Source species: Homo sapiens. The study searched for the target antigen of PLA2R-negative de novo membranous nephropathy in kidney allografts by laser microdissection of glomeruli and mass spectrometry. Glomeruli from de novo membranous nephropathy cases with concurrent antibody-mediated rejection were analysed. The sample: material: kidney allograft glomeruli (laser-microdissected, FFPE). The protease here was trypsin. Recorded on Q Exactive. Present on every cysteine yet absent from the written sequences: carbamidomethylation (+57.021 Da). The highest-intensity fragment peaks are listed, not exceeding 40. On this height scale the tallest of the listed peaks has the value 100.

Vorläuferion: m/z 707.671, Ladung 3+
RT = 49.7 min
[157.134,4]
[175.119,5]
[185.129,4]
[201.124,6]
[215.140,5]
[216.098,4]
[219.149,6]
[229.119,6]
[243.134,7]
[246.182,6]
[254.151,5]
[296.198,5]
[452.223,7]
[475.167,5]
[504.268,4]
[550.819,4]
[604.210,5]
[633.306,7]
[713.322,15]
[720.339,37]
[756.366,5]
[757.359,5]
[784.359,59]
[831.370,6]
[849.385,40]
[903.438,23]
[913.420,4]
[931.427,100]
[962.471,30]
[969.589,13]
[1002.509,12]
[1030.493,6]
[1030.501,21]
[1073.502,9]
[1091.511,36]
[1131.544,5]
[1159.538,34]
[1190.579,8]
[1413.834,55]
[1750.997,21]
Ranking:
  EGRPSGEAFVELESEEEVK (confidence 99%)
Modifications: none
Elemental formula: C90H141N23O36
Intensity explained: 73%
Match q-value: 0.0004
Protein: Heterogeneous nuclear ribonucleoprotein H2 (HNRNPH2, P55795)
Protein positions: 50-68
Protein's organism: Homo sapiens
Order not fixed by the main ion series: E1-E7, V18-K19
Peaks accounted for: 201.124 -> int(VE-CO), 215.140 -> int(EL-CO), 229.119 -> int(VE), 243.134 -> int(EL), 246.182 -> y(2), 475.167 -> int(ESEE), 504.268 -> y(4), 633.306 -> y(5), 713.322 -> b(7), 720.339 -> y(6), 756.366 -> a(8), 784.359 -> b(8), 831.370 -> y(7)-H2O, 849.385 -> y(7), 903.438 -> a(9), 913.420 -> b(9)-H2O, 931.427 -> b(9), 962.471 -> y(8), 1030.493 -> b(10), 1073.502 -> y(9)-H2O, 1091.511 -> y(9), 1131.544 -> a(11), 1159.538 -> b(11), 1190.579 -> y(10)